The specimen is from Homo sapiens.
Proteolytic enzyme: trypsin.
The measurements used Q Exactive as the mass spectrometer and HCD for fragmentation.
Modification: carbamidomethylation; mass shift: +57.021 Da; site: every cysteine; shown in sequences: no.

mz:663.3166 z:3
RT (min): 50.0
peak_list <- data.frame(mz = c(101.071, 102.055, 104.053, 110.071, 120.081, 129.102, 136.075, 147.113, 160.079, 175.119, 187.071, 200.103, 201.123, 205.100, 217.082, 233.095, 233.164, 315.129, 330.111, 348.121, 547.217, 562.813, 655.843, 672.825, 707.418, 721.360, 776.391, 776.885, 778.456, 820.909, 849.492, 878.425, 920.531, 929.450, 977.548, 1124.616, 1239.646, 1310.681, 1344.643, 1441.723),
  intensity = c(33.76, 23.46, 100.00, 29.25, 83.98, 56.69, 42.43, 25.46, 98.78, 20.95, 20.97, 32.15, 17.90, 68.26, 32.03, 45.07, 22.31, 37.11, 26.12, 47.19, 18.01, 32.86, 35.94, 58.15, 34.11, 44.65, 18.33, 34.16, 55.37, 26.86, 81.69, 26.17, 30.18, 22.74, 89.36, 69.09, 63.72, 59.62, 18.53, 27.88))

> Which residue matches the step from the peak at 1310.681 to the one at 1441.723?
Delta = 131.042; match: methionine (M) (residue mass 131.040).

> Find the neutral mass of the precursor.
1986.928 Da; that is (m/z − 1.00728) times 3.

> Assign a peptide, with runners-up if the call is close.
MTDAQMADFGAAAQYLRK
Confidence: very high, 99%

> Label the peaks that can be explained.
imm. Q at 101.071, imm. M at 104.053, imm. F at 120.081, y1-H2O at 129.102, imm. Y at 136.075, y1 at 147.113, internal-DA at 187.071, internal-AQ at 200.103, a2 at 205.100, internal-TD at 217.082, b2 at 233.095, internal-DAQ at 315.129, b3-H2O at 330.111, b3 at 348.121, b5 at 547.217, y10^2+ at 562.813, y12^2+ at 655.843, y5 at 707.418, y13^2+ at 721.360, y14-H2O^2+ at 776.391, y14-NH3^2+ at 776.885, y6 at 778.456, y15^2+ at 820.909, y7 at 849.492, y16^2+ at 878.425, y8 at 920.531, y9 at 977.548, y10 at 1124.616, y11 at 1239.646, y12 at 1310.681, y13 at 1441.723

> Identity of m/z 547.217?
At m/z 547.217: b5, corresponding to the first 5 residues (MTDAQ), charge 1+.